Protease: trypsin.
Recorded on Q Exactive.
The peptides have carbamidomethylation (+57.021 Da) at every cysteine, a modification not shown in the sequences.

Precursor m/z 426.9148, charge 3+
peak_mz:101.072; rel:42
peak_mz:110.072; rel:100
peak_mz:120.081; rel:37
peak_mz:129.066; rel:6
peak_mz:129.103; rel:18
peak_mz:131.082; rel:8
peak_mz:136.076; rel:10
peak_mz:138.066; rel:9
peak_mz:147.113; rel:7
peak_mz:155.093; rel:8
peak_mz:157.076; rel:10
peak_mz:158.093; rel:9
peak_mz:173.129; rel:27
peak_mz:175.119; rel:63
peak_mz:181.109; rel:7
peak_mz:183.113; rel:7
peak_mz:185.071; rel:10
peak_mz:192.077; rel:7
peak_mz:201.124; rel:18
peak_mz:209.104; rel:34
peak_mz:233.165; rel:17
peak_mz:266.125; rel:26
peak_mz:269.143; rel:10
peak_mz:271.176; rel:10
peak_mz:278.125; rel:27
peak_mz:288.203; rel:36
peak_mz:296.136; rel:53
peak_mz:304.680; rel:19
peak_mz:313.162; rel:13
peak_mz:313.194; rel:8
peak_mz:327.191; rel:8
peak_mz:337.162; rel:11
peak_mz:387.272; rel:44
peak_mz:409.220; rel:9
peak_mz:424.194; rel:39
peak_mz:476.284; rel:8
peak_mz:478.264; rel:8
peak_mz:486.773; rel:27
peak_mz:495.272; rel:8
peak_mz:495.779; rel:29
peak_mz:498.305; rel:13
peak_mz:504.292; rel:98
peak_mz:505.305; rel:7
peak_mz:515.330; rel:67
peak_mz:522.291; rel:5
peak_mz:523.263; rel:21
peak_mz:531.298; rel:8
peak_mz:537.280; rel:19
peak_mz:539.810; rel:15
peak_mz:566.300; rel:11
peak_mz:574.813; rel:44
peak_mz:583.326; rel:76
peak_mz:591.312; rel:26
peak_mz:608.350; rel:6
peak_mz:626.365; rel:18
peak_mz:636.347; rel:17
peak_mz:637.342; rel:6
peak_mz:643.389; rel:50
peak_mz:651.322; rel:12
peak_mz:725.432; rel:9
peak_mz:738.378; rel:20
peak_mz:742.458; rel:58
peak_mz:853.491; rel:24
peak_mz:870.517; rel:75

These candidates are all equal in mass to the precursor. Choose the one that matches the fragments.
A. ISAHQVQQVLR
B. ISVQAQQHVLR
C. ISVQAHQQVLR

Option: A; peptide: ISAHQVQQVLR.

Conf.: firm, 99%
Assigned peaks: 101.07 [Q immonium], 110.07 [H immonium], 158.09 [y1-NH3], 173.13 [a2], 175.12 [y1], 181.11 [AH-CO internal], 183.11 [b2-H2O], 201.12 [b2], 209.10 [AH internal], 266.13 [HQ internal], 269.14 [b5²⁺], 271.18 [y2-NH3], 278.13 [SAH-H2O internal], 288.20 [y2], 296.14 [SAH internal], 337.16 [AHQ internal], 387.27 [y3], 409.22 [b4], 424.19 [SAHQ internal], 495.78 [y8-NH3²⁺], 498.31 [y4-NH3], 504.29 [y8²⁺], 515.33 [y4], 531.30 [y9-NH3²⁺], 537.28 [b5], 539.81 [y9²⁺], 574.81 [y10-NH3²⁺], 583.33 [y10²⁺], 608.35 [a6], 626.37 [y5-NH3], 636.35 [b6], 637.34 [b6 iso1], 643.39 [y5], 725.43 [y6-NH3], 742.46 [y6], 853.49 [y7-NH3], 870.52 [y7]